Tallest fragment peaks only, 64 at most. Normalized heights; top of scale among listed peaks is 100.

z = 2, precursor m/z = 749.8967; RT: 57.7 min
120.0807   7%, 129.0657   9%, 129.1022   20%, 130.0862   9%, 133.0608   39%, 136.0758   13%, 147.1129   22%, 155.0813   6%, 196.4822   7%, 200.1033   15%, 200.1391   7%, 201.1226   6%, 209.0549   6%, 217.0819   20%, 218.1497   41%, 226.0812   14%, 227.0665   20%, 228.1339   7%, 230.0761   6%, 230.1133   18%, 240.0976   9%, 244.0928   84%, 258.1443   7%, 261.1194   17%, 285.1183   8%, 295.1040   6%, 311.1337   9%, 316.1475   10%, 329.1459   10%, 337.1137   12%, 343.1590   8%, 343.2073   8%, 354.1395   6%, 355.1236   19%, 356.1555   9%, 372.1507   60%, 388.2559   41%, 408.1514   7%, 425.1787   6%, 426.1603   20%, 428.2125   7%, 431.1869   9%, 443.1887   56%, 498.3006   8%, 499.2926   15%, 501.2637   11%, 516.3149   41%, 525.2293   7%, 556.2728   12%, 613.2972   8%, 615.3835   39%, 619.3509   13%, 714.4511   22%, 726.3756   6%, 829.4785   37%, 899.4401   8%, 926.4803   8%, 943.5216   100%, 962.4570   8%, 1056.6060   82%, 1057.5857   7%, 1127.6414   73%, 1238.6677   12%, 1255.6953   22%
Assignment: DQQALNDVVQGIAK (prob. 99%)
Modifications: none
Precursor mass error: +0.1 ppm
Bonds covered: 11 of 13
Residues whose order the peaks leave open: D1-Q2, G11-I12
Fragment ions: 147.11 y1+ +K | 218.15 y2+ +A | 388.26 y4+ +GI | 516.31 y5+ +Q | 615.38 y6+ +V | 714.45 y7+ +V | 829.48 y8+ +D | 943.52 y9+ +N | 1056.61 y10+ +L | 1127.64 y11+ +A | 1255.70 y12+ +Q | 244.09 b2+ +DQ | 372.15 b3+ +Q | 443.19 b4+ +A | 556.27 b5+ +L | 129.10 y1-H2O+ | 130.09 y1-NH3+ | 200.14 y2-H2O+ | 201.12 y2-NH3+ | 499.29 y5-NH3+ | 1238.67 y12-NH3+ | 619.35 y12-H2O++ | 226.08 b2-H2O+ | 227.07 b2-NH3+ | 354.14 b3-H2O+ | 355.12 b3-NH3+ | 425.18 b4-H2O+ | 426.16 b4-NH3+ | 200.10 int(QA) | 228.13 int(LN) | 230.08 int(ND) | 329.15 int(NDV) | 343.16 int(LND) | 428.21 int(NDVV)

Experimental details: Derived from Sordaria macrospora. Sample conditions: strain: R19027 (wild type); genotype: wild type; genome: PRJNA391581; material: mycelium; time: 7 days; medium: BMM liquid medium; method: trypsin digestion, pH 8. The digesting enzyme was trypsin.